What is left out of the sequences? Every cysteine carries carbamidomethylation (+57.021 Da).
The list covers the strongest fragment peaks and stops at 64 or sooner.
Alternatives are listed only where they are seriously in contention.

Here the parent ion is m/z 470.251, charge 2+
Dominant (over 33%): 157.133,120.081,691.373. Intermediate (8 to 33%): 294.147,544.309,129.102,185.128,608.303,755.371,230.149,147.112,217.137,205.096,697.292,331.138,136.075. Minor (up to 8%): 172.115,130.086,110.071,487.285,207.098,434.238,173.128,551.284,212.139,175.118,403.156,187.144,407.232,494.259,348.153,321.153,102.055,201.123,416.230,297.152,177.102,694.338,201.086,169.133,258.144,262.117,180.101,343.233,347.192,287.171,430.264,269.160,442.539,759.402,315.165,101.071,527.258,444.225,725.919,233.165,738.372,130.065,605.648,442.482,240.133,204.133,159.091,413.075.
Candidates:
1) AIFGGSIM[Oxidation]K	almost certain
Formula: C42H70N10O12S
Calculated mass: 938.4895 Da
Matched intensity: 77%
Cleavages seen: 7 of 8
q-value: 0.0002
Peak assignments: 147.112: y1, 294.147: y2, 407.232: y3, 494.259: y4, 551.284: y5, 608.303: y6, 755.371: y7, 185.128: b2, 129.102: y1-H2O, 130.086: y1-NH3, 230.149: y2-CH4SO, 343.233: y3-CH4SO, 430.264: y4-CH4SO, 487.285: y5-CH4SO, 544.309: y6-CH4SO, 691.373: y7-CH4SO, 157.133: a2, 173.128: internal-SI-CO, 177.102: internal-FG-CO, 201.123: internal-SI, 205.096: internal-FG, 240.133: internal-GSI-H2O, 258.144: internal-GSI, 262.117: internal-FGG, 315.165: internal-GGSI, 120.081: immonium F

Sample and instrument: Conditions of this sample: material: cell pellet. Proteins were proteolysed with trypsin. MS/MS acquired on Q Exactive.